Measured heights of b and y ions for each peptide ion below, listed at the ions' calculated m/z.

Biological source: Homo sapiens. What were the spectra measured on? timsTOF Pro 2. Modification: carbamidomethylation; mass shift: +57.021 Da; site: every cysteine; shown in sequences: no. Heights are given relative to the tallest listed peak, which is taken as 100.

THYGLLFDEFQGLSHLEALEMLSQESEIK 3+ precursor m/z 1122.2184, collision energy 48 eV
239.114 = 100 <b2>;
389.239 = 18 <y3>;
402.177 = 96 <b3>;
459.199 = 21 <b4>;
572.283 = 73 <b5>;
820.405 = 79 <y7>;
929.960 = 82 <b16^2>;
1151.063 = 62 <b20^2>

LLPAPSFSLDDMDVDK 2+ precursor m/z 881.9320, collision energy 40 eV
227.175 = 63 <b2>;
262.140 = 61 <y2>;
324.228 = 54 <b3>;
361.208 = 36 <y3>;
395.265 = 78 <b4>;
476.235 = 100 <y4>;
579.350 = 36 <b6>;
607.276 = 17 <y5>;
722.303 = 37 <y6>;
726.419 = 42 <b7>;
813.451 = 37 <b8>;
837.329 = 36 <y7>;
950.414 = 41 <y8>;
1037.446 = 36 <y9>;
1184.514 = 17 <y10>;
1368.599 = 86 <y12>

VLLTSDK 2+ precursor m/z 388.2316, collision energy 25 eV
262.140 = 24 <y2>;
349.172 = 64 <y3>;
450.219 = 64 <y4>;
563.304 = 100 <y5>;
676.388 = 33 <y6>

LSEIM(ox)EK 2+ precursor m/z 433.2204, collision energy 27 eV
276.155 = 26 <y2>;
330.166 = 31 <b3>;
423.191 = 91 <y3>;
443.250 = 17 <b4>;
536.275 = 85 <y4>;
665.317 = 63 <y5>;
752.349 = 100 <y6>

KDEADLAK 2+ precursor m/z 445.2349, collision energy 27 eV
218.150 = 26 <y2>;
244.129 = 17 <b2>;
331.234 = 46 <y3>;
373.172 = 30 <b3>;
444.209 = 60 <b4>;
446.261 = 40 <y4>;
517.298 = 42 <y5>;
559.236 = 85 <b5>;
646.341 = 60 <y6>;
672.320 = 68 <b6>;
743.357 = 35 <b7>;
761.368 = 100 <y7>